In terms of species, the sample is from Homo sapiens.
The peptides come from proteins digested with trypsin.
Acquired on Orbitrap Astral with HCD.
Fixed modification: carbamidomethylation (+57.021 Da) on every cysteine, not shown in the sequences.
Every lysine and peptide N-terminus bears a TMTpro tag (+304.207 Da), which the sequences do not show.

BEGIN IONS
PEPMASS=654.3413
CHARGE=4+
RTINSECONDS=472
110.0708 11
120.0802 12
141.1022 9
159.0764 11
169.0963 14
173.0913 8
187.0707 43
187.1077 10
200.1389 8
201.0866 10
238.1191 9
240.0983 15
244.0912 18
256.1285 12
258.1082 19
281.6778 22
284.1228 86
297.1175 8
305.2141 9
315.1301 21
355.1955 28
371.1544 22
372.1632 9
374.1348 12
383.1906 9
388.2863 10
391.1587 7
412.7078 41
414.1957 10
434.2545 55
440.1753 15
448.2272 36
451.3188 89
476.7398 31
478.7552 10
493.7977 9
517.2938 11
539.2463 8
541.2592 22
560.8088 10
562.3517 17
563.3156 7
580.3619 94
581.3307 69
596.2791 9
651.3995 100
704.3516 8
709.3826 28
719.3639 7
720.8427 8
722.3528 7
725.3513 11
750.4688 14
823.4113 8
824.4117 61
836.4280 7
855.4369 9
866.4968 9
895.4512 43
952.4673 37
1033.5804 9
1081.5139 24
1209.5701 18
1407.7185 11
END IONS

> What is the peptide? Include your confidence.
EFQDAGEQVVSSPADVAEK - 0.99

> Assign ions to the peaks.
mz,ion
451.3188,y1
580.3619,y2
651.3995,y3
750.4688,y4
1033.5804,y7
517.2938,y7^2
560.8088,y8^2
434.2545,b1
581.3307,b2
709.3826,b3
824.4117,b4
895.4512,b5
952.4673,b6
1081.5139,b7
1209.5701,b8
1407.7185,b10
562.3517,y2-H2O
281.6778,y2-H2O^2
563.3156,b2-H2O
141.1022,internal-PA-CO
159.0764,internal-DA-CO
169.0963,internal-PA
173.0913,internal-AE-CO
187.0707,internal-DA
187.1077,internal-VS
201.0866,internal-AE
238.1191,internal-SPA-H2O
240.0983,internal-EQ-H2O
244.0912,internal-QD
256.1285,internal-SPA
258.1082,internal-EQ
284.1228,internal-PAD
315.1301,internal-QDA
371.1544,internal-SPAD
383.1906,internal-PADV
391.1587,internal-FQD
414.1957,internal-GEQV
120.0802,imm. F
305.2141,cleaved tag

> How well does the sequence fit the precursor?
The deviation from the calculated m/z of 654.3428 is -2.2 ppm.

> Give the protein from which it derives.
3-hydroxyisobutyrate dehydrogenase, mitochondrial (HIBADH, P31937), residues 77 to 95.